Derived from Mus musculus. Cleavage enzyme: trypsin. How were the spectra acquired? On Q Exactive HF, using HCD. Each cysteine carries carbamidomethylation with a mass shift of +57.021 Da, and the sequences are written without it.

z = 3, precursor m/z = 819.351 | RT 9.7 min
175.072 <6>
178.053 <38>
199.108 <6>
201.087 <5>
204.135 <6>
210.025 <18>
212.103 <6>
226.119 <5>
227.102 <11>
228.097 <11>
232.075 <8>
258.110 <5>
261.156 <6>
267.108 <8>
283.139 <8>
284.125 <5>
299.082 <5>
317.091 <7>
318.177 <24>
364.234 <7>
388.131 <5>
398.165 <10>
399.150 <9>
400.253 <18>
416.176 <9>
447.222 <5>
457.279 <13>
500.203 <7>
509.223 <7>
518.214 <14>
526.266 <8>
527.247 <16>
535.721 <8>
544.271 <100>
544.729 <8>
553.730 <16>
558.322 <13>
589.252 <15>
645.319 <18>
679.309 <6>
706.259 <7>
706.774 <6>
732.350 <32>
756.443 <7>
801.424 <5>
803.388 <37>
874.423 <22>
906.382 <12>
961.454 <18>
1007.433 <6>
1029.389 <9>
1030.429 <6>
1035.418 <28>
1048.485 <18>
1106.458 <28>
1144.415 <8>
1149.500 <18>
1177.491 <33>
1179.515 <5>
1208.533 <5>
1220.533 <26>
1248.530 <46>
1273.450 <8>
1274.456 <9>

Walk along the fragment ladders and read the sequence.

The precursor is at m/z 819.351, its charge is 3+, and its neutral mass is 2455.031 Da.

For the y series, read from the C-terminus and start from water plus a proton (19.018):
y2 261.156: +242.138 = possibly E + L/I, or K + N
y3 318.177: +57.021 = G
y4 447.222: +129.045 = E
y5 544.271: +97.049 = P
y6 645.319: +101.048 = T
y7 732.350: +87.031 = S
y8 803.388: +71.038 = A
y9 874.423: +71.035 = A
y10 961.454: +87.031 = S
y11 1048.485: +87.031 = S
y12 1208.533: +160.048 = C(+57.02)
Whole peptide (MH+) minus the last y ion: 1247.51 = a gap, left open

The b-ion series, read from the N-terminus, with a start of 1.007 (one proton):
b2 175.072: +174.065 = a gap consistent with S + S
b(n) 906.382: +731.310 = a gap, left open
b(n) 1035.418: +129.036 = E
b(n) 1106.458: +71.040 = A
b(n) 1177.491: +71.033 = A
b(n) 1248.530: +71.039 = A

From these steps alone: {174.065}{731.310}EAAACSSAASTPEG{242.138}.

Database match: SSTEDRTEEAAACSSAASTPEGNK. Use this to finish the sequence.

174.065 = SS (calculated 174.064)
731.310 = TEDRTE (calculated 731.309)
242.138 = NK (calculated 242.138)
The peptide's calculated mass is 2455.041 Da.

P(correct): 99%
Peak annotations: {"b2": 175.072, "int(TP)": 199.108, "int(EA)": 201.087, "int(PE)": 227.102, "int(AC)": 232.075, "b3-H2O": 258.110, "y2": 261.156, "int(PEG)": 284.125, "y3": 318.177, "int(PEGN)": 398.165, "y4": 447.222, "b9 2+": 518.214, "y5-H2O": 526.266, "y5-NH3": 527.247, "y5": 544.271, "b10-H2O 2+": 544.729, "b10 2+": 553.730, "b11 2+": 589.252, "y6": 645.319, "y7": 732.350, "y8": 803.388, "y9": 874.423, "b8": 906.382, "y10": 961.454, "b9": 1035.418, "y11": 1048.485, "b10": 1106.458, "a11": 1149.500, "b11": 1177.491, "y12": 1208.533, "a12": 1220.533, "b12": 1248.530}